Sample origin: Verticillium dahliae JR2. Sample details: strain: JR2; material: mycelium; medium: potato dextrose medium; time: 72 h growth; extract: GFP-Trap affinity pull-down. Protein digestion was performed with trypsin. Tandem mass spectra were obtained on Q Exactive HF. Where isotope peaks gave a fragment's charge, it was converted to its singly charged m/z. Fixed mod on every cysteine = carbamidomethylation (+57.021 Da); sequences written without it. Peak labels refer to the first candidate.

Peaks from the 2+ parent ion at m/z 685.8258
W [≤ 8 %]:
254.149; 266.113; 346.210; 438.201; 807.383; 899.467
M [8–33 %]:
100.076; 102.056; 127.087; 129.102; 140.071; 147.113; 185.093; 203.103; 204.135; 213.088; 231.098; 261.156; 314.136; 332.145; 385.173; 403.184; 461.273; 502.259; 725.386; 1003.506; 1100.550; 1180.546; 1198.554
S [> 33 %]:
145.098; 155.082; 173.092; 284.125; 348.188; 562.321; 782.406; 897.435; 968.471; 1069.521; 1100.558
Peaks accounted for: 897.435 -> y9+, 1069.521 -> y11+, 348.188 -> y4+, 968.471 -> y10+, 782.406 -> y8+, 562.321 -> y6+, 155.082 -> b2-H2O+, 284.125 -> b3-H2O+, 145.098 -> a2+, 173.092 -> b2+, 461.273 -> y5+, 1198.554 -> y12+, 261.156 -> y3+, 213.088 -> internal TE-H2O, 231.098 -> internal TE, 725.386 -> y7+, 102.056 -> imm. E, 1180.546 -> y12-H2O+, 385.173 -> b4-H2O+, 203.103 -> internal TE-CO, 314.136 -> internal TET-H2O, 129.102 -> y1-H2O+, 204.135 -> y2+, 147.113 -> y1+, 332.145 -> internal TET, 403.184 -> b4+
Putative peptide: ATETADGYTISGGK
Confidence: confident, 99%
Mods: none
Molecular formula: C57H91N15O24
Matched intensity: 82%
Bond coverage: 12 of 13
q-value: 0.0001